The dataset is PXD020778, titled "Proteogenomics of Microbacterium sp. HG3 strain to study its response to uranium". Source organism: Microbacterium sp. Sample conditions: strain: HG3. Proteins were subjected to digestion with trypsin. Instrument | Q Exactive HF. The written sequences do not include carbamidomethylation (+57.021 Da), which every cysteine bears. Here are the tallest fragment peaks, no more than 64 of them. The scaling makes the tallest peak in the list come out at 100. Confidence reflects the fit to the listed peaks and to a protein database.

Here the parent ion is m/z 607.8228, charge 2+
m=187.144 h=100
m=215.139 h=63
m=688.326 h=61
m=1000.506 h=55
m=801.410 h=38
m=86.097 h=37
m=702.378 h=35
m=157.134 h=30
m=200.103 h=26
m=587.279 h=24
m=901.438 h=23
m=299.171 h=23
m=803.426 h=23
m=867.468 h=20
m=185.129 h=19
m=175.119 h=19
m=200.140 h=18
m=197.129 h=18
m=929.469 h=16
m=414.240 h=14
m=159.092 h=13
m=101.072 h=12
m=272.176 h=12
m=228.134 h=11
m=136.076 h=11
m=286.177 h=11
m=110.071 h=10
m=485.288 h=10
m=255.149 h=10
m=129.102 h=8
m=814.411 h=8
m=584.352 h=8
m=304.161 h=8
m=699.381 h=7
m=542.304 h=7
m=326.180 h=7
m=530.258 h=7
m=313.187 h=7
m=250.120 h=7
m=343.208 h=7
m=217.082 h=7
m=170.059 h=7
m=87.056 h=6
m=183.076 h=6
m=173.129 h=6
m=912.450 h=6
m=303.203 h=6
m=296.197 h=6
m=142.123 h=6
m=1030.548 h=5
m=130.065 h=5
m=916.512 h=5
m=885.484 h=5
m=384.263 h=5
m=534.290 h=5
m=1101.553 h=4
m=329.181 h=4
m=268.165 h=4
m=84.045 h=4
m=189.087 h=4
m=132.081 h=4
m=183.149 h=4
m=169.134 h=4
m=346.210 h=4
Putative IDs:
1. ITVSDDVAAPAR, confident
Chemical formula: C51H87N15O19
Precursor error: +0.6 ppm
Share of listed intensity explained: 44%
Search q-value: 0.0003
Assignments: 86.097 is Imm-L/I; 175.119 is y1; 187.144 is a2; 197.129 is b2-H2O; 215.139 is b2; 296.197 is b3-H2O; 326.180 is y3-NH3; 343.208 is y3; 414.240 is y4; 485.288 is y5; 584.352 is y6; 699.381 is y7; 801.410 is b8; 814.411 is y8; 901.438 is y9; 1000.506 is y10; 1101.553 is y11
Likely co-fragmented peptide: TLAQITGPEER/2 at m/z 607.82, with 286.177 is b3; 304.161 is y2; 530.258 is y4; 587.279 is y5; 688.326 is y6; 929.469 is y8